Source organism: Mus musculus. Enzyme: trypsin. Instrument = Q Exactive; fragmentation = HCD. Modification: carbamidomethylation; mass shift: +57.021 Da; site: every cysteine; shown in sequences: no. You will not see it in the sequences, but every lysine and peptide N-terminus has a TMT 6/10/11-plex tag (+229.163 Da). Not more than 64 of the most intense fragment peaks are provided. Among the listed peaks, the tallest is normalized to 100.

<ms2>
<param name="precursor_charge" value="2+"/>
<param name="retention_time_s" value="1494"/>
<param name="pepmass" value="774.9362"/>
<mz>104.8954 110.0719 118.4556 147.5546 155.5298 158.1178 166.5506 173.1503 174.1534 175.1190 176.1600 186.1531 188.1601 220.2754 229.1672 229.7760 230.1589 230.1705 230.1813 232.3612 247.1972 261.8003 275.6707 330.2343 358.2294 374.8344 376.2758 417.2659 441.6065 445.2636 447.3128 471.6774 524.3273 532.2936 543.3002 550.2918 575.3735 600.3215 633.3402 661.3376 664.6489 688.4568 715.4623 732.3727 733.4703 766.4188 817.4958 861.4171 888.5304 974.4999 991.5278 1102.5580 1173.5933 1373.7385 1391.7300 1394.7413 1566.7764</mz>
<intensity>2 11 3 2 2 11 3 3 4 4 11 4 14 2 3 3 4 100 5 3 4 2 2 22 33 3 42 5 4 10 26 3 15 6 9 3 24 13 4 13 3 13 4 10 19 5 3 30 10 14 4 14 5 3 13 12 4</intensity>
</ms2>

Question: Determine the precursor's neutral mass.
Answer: 1547.858 Da, obtained as 2 × (m/z − 1.00728).

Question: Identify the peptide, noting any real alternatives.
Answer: QSSEAEIQAK, secure, 99%

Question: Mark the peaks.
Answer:
tag ion	230.1705
y1	376.2758
b1	358.2294
b6	861.4171
y2	447.3128
y3	575.3735
a1	330.2343
b8	1102.5580
b7	974.4999
y4	688.4568
b4	661.3376
b5	732.3727
y6	888.5304
b2	445.2636
b3	532.2936
a2	417.2659
precursor-NH3^2	766.4188
b9	1173.5933
a4	633.3402
y5	817.4958

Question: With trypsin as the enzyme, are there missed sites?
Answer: None.